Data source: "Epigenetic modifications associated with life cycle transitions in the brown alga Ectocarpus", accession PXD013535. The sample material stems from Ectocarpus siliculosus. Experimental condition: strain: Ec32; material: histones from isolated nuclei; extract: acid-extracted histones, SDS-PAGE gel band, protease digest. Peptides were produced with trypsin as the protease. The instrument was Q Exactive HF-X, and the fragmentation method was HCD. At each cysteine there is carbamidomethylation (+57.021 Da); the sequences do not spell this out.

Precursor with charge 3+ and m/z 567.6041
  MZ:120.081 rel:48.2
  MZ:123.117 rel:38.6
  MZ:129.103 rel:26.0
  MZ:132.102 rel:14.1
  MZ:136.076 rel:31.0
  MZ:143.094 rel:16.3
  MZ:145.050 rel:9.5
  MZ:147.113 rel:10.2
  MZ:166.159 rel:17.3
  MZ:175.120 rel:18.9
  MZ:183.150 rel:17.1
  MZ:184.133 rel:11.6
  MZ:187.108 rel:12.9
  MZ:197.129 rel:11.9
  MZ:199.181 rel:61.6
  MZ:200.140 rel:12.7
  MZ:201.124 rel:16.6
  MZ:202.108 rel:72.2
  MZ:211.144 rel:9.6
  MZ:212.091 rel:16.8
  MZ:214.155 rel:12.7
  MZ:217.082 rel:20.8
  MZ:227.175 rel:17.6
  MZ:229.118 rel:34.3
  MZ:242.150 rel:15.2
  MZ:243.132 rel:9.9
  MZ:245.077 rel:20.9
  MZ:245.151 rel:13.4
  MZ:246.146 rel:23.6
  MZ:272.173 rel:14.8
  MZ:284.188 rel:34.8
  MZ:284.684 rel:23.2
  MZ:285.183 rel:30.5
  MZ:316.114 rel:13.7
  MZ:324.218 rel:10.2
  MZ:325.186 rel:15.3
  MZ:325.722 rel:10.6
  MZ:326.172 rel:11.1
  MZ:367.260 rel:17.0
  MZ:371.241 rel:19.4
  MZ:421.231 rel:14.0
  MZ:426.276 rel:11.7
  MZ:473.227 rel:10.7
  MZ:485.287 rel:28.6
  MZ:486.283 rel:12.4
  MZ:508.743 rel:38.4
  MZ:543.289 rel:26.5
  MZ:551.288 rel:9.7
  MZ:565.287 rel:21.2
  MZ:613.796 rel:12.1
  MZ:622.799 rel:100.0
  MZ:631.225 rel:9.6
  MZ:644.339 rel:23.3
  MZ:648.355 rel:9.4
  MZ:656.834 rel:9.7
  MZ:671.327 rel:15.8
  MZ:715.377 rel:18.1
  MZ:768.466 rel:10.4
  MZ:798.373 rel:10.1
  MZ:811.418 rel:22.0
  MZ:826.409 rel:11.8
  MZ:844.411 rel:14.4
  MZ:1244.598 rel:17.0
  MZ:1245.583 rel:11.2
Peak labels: 175.120: y1, 272.173: y2, 371.241: y3, 543.289: y5, 644.339: y6, 715.377: y7, 844.411: y8, 245.077: b2, 316.114: b3, 631.225: b6, 826.409: y8-H2O, 217.082: a2
Top candidate: DEAEDALLEATGDVPR, probability 99%
Elemental formula: C70H113N19O30
Calculated monoisotopic mass: 1699.7901 Da
Precursor mass error: +0.2 ppm
Matched intensity: 16%
Bonds covered: 10 of 15
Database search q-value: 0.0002
Source protein: Glycosyltransferase 61 catalytic domain-containing protein (Esi_0307_0019, D7FWK4)
Residues: 146-161
Order taken from the database: D1-E2, E4-A6, G12-D13